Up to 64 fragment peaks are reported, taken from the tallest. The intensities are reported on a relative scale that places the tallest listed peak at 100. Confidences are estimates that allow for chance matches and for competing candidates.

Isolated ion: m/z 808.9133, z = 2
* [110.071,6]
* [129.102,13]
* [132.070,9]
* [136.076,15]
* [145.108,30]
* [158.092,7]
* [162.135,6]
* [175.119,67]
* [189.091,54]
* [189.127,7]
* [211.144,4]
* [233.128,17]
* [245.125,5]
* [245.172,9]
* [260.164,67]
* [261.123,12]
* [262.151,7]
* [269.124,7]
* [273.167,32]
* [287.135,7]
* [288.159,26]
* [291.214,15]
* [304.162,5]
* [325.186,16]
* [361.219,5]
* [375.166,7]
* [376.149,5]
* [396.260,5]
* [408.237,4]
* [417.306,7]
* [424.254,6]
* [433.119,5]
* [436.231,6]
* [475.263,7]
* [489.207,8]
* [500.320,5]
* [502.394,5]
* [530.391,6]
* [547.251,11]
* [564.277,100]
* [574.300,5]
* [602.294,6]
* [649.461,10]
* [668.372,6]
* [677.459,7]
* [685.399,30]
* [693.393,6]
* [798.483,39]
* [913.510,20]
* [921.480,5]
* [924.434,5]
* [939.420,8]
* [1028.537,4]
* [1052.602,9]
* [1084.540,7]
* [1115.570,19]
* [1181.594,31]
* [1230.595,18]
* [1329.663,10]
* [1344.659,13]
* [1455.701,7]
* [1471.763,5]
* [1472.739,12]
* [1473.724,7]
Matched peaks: 175.119: y1 +R, 304.162: y2 +E, 693.393: y5 +LYL, 921.480: y7 +NN, 1084.540: y8 +Y, 1181.594: y9 +P, 1344.659: y10 +Y, 273.167: b1 +(itraq4)-Q, 436.231: b2 +Y, 924.434: b6, 158.092: y1-NH3, 287.135: y2-NH3, 245.172: a1, 408.237: a2, 375.166: internal-PYN, 489.207: internal-PYNN, 602.294: internal-PYNNL, 136.076: imm. Y, 145.108: tag ion
Leading candidate: (itraq4)-QYPYNNLYLER [99%]
Mods: an iTRAQ 4-plex tag on the N-terminus
Molecular formula: C72[13C]3H109N18[15N]O21
Error: +0.3 ppm
Protein: NADH dehydrogenase [ubiquinone] 1 beta subcomplex subunit 8, mitochondrial (Ndufb8, Q9D6J5)
Species: Mus musculus
Measured neutral mass: 1615.812 Da

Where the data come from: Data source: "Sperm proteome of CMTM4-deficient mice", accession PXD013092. The biological source of the sample is Mus musculus. Sample conditions: material: sperm; itraq mix: Cmtm4 knockout and wild type. Peptides were produced with trypsin as the protease. Note that the instrument was Q Exactive.